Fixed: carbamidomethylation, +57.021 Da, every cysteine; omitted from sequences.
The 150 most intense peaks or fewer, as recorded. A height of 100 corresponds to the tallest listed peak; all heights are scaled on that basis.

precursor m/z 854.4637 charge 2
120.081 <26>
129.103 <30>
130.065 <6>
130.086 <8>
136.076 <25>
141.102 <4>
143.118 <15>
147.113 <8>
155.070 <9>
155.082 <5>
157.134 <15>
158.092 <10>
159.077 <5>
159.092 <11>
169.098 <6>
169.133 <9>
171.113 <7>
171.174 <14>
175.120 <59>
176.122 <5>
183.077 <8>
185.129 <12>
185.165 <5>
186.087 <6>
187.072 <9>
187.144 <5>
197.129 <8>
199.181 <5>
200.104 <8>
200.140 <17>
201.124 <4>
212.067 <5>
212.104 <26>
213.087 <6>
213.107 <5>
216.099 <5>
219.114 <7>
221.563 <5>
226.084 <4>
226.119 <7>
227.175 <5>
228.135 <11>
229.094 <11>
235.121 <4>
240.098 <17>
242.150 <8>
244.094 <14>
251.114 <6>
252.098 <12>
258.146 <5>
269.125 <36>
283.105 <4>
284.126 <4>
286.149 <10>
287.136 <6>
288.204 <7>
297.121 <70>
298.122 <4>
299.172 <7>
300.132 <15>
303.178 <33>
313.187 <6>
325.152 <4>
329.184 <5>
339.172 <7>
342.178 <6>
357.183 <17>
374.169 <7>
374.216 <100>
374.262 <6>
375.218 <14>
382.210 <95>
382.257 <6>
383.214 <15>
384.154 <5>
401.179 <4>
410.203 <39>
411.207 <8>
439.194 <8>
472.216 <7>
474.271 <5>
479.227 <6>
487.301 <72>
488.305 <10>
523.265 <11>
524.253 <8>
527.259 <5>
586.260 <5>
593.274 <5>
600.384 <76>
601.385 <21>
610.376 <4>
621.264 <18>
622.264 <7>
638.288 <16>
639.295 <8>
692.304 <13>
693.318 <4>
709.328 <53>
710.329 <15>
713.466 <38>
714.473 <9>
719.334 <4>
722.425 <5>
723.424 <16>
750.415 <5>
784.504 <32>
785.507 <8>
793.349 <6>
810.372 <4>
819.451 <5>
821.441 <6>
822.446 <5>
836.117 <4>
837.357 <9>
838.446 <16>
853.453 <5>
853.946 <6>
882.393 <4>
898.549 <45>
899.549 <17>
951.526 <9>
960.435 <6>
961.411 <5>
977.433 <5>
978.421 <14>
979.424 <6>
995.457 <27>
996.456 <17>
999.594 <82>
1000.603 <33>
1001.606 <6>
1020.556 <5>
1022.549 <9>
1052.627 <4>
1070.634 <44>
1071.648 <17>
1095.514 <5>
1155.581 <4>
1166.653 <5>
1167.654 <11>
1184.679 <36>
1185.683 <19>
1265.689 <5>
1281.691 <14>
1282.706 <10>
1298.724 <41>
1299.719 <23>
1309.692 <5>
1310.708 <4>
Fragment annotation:
* 175.12 = y1 +R
* 303.18 = y2 +Q
* 374.22 = y3 +A
* 487.30 = y4 +L
* 600.38 = y5 +L
* 713.47 = y6 +I
* 784.50 = y7 +A
* 898.55 = y8 +N
* 999.59 = y9 +T
* 1070.63 = y10 +A
* 1184.68 = y11 +N
* 1298.72 = y12 +N
* 183.08 = b2 +(pyro)-QA
* 240.10 = b3 +G
* 297.12 = b4 +G
* 410.20 = b5 +I
* 524.25 = b6 +N
* 638.29 = b7 +N
* 709.33 = b8 +A
* 810.37 = b9 +T
* 995.46 = b11 +NA
* 158.09 = y1-NH3
* 286.15 = y2-NH3
* 1052.63 = y10-H2O
* 1167.65 = y11-NH3
* 1281.69 = y12-NH3
* 621.26 = b7-NH3
* 692.30 = b8-NH3
* 793.35 = b9-NH3
* 978.42 = b11-NH3
* 155.08 = a2
* 212.10 = a3
* 269.13 = a4
* 382.21 = a5
* 143.12 = GI-CO internal
* 157.13 = AI-CO internal
* 171.11 = GI internal
* 185.13 = AI internal
* 186.09 = NA internal
* 199.18 = IL-CO internal
* 200.10 = AQ internal
* 200.14 = IN-CO internal
* 216.10 = TN internal
* 227.18 = IL internal
* 228.14 = IN internal
* 229.09 = NN internal
* 287.14 = NAT internal
* 299.17 = NAI internal
* 300.13 = NNA internal
* 313.19 = LAQ internal
* 342.18 = INN internal
* 401.18 = NNAT internal
* 176.12 = y1 13C
* 213.11 = a3 13C
* 298.12 = b4 13C
* 375.22 = y3 13C
* 383.21 = a5 13C
* 411.21 = b5 13C
* 488.31 = y4 13C
* 601.39 = y5 13C
* 622.26 = b7-NH3 13C
* 639.30 = b7 13C
* 710.33 = b8 13C
* 714.47 = y6 13C
* 785.51 = y7 13C
* 899.55 = y8 13C
* 979.42 = b11-NH3 13C
* 996.46 = b11 13C
* 1000.60 = y9 13C
* 1001.61 = y9 13C2
* 1185.68 = y11 13C
* 1299.72 = y12 13C
Leading candidate: (pyro)-QAGGINNATNAILLAQR
Confidence: near certain
Lower-ranked matches: none
Theoretical neutral mass: 1706.9064 Da
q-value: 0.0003
Source protein: Putative TonB-dependent receptor (NITMOv2_0554, A0A0K2G7T3)
Position in protein: 349-365

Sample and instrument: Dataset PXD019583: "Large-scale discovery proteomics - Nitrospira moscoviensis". The material is from Nitrospira moscoviensis. The sample: strain: M-1; genome: NZ_CP011801.1; material: cells; medium: NOB mineral salts medium with nitrite; setting: membrane bioreactor, steady state; extract: membrane protein fraction (DDM solubilised). Proteins were cut into peptides with trypsin. The data come from Q Exactive.